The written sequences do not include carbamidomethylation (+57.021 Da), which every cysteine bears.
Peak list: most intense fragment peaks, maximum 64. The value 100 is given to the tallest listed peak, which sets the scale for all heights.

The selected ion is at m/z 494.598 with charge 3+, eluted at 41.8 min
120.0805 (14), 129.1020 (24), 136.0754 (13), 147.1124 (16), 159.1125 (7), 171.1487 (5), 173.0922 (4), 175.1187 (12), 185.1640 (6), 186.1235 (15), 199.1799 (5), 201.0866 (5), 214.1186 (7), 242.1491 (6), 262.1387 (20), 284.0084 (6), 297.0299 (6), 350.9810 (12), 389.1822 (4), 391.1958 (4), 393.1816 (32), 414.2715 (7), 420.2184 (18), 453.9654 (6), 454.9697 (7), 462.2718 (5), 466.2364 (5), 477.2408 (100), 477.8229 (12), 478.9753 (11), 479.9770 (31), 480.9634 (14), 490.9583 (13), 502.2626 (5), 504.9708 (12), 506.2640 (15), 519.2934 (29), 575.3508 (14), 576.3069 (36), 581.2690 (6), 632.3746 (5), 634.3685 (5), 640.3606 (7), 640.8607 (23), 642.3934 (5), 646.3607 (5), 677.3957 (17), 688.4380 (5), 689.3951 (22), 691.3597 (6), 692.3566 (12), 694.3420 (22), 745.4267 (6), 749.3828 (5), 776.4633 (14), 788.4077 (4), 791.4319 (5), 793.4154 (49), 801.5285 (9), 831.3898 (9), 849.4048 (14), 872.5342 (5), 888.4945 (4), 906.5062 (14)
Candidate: KYNILGTNAIMDK at M+1 [0.90]
Modifications: none
Calculated monoisotopic mass: 1479.7755 Da
Matched intensity: 25%
Protein's organism: Homo sapiens
Order not fixed by the main ion series: K1-I4, T7-A9
Fragment annotation: {"147.11": "y1", "262.14": "y2", "393.18": "y3", "506.26": "y4", "849.40": "y8", "519.29": "b4", "632.37": "b5", "689.40": "b6", "129.10": "y1-H2O", "831.39": "y8-H2O", "389.18": "b3-NH3", "502.26": "b4-NH3", "391.20": "internal YNI", "136.08": "imm. Y"}

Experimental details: Sample organism: Homo sapiens. The proteins underwent trypsin digestion. MS2 fragmentation method: HCD.